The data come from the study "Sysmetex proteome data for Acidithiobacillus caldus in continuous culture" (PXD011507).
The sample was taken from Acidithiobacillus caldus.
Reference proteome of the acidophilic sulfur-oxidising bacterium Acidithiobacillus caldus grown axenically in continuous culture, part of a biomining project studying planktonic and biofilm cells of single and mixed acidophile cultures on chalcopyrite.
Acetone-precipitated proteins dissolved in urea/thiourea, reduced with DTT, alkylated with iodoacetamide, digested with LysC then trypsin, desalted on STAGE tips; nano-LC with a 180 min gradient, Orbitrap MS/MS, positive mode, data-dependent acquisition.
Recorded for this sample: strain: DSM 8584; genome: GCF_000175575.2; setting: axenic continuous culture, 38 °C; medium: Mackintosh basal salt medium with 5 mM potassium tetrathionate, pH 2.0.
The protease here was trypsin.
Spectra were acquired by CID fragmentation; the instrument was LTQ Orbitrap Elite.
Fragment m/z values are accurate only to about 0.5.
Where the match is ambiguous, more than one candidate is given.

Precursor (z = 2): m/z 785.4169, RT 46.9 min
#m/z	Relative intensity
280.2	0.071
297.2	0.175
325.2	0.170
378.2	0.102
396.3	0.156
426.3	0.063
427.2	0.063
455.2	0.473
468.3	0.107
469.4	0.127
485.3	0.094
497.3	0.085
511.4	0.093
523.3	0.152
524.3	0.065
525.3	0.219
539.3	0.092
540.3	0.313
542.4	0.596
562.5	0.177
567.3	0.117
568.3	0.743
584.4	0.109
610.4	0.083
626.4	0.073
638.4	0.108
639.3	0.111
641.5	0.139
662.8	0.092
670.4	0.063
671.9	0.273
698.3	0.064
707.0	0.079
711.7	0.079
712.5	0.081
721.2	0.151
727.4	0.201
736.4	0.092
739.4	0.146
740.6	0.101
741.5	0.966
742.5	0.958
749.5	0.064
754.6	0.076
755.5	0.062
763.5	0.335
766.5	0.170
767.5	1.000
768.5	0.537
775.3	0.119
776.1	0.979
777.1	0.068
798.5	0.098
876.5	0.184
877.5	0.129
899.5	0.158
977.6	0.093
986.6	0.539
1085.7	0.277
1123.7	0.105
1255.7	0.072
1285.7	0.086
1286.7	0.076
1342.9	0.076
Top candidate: NLSGLVSTATDNIHK (confident)
Modifications: none | Monoisotopic mass: 1568.8158 Da | Precursor mass error: +2.2 ppm | Intensity explained: 27% | Cleavages seen: 10 of 14 | Taxon: Acidithiobacillus caldus
Fragment ions:
  297.2 b3-H2O
  468.3 b5-NH3
  485.3 b5
  511.4 y4
  567.3 b6-NH3
  584.4 b6
  626.4 y5
  671.9 y13²⁺
  712.5 b14²⁺
  727.4 y6
  754.6 b8-H2O
  776.1 parent-H2O²⁺
  798.5 y7
  899.5 y8
  986.6 y9
  1085.7 y10
  1255.7 y12
  1342.9 y13